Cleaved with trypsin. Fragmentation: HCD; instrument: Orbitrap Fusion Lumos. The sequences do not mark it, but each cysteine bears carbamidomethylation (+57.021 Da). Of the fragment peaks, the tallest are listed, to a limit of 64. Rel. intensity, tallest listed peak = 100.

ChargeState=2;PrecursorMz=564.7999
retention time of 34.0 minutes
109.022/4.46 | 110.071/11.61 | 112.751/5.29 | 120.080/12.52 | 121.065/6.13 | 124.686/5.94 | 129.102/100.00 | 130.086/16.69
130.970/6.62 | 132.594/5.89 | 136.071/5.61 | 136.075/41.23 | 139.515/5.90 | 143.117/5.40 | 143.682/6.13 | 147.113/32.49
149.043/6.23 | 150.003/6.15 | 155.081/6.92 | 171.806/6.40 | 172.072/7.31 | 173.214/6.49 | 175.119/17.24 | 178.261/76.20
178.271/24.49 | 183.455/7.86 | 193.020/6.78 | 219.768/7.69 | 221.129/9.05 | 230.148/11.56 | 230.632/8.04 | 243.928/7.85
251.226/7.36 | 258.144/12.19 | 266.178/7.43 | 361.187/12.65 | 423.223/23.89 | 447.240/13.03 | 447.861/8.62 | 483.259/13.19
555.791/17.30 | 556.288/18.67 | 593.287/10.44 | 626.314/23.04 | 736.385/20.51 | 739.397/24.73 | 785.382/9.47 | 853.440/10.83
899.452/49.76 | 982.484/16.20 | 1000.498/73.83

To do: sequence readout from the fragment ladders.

The precursor has m/z 564.7999 and charge 2+, which gives a neutral mass of 1127.585 Da.

From the C-terminus, the y series, with water plus one proton (19.018) as its origin:
y1 147.113: +128.095 = K
y3 423.223: +276.110 = a gap that could be E + F
y(n) 736.385: +313.162 = an unread stretch
y(n) 899.452: +163.067 = Y
y(n) 1000.498: +101.046 = T
MH+ exceeds the last y ion by 128.09, corresponding to K

b series read N-terminus first; origin at a proton (1.007):
b2 230.148: +229.141 = a gap that could be K + T
b(n) 593.287: +363.139 = an unread stretch
b(n) 853.440: +260.153 = a gap that could be F + L/I
b(n) 982.484: +129.044 = E
What is left from the last b ion to MH+ less water: 128.10 = K

Between the cleavages of b 593.287 and y 736.385, by the precursor mass: 200.07 = a gap that could be A + E
Between the cleavages of b 593.287 and y 423.223, by the precursor mass: 113.09 = L/I
Between the cleavages of b 853.440 and y 423.223, by the precursor mass: 147.06 = F

Reading, N- to C-terminus: KTY{200.07}LFEK (unresolved stretches are given as masses). Any L could be I.

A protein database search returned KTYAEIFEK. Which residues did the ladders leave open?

Gap 200.07 -> AE (200.080)
Whole peptide: calculated 1127.586 Da, measured 1127.585.

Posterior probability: 99%
Marked peaks: [(129.102, "y1-H2O"), (1000.498, "y8"), (899.452, "y7"), (136.075, "Imm-Y"), (147.113, "y1"), (423.223, "y3"), (736.385, "y6"), (556.288, "prec-NH3++"), (555.791, "prec-H2O++"), (130.086, "y1-NH3"), (982.484, "b8"), (120.080, "Imm-F"), (258.144, "y2-H2O"), (230.148, "b2"), (853.440, "b7"), (593.287, "b5")]